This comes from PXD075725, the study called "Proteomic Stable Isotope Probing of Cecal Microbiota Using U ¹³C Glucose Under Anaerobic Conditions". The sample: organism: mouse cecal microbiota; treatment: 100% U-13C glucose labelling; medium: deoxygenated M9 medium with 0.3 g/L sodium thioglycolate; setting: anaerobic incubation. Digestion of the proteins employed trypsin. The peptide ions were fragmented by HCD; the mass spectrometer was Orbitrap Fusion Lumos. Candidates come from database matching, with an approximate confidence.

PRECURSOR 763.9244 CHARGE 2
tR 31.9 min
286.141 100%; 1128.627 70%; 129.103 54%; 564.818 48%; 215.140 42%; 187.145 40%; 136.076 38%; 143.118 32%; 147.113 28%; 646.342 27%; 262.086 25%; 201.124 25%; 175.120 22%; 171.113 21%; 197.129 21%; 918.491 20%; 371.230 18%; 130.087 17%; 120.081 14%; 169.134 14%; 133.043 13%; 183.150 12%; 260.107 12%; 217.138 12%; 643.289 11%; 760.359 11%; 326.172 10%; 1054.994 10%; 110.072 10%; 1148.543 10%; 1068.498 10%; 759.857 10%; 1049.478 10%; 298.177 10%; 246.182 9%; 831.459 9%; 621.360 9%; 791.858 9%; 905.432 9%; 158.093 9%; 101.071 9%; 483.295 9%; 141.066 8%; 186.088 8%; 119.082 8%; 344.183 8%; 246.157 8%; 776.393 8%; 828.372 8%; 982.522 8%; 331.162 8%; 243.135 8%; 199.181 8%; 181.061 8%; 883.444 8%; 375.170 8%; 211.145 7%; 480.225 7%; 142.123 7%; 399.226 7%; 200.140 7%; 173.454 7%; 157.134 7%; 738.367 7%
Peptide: GLDIPLSGKPSSEVK
Certainty: 99%
Formula: C67H115N17O23
Theoretical neutral mass: 1525.8352 Da
Error: -0.6 ppm
Bond coverage: 8 of 14
Neutral mass: 1525.834 Da
Assignments:
m/z 147.113: y1+
m/z 246.182: y2+
m/z 646.342: y6+
m/z 831.459: y8+
m/z 918.491: y9+
m/z 1128.627: y11+
m/z 564.818: y11++
m/z 621.360: y12++
m/z 171.113: b2+
m/z 286.141: b3+
m/z 399.226: b4+
m/z 129.103: y1-H2O+
m/z 130.087: y1-NH3+
m/z 143.118: a2+
m/z 371.230: a4+
m/z 298.177: int. PLS
m/z 326.172: int. DIP
m/z 483.295: int. PLSGK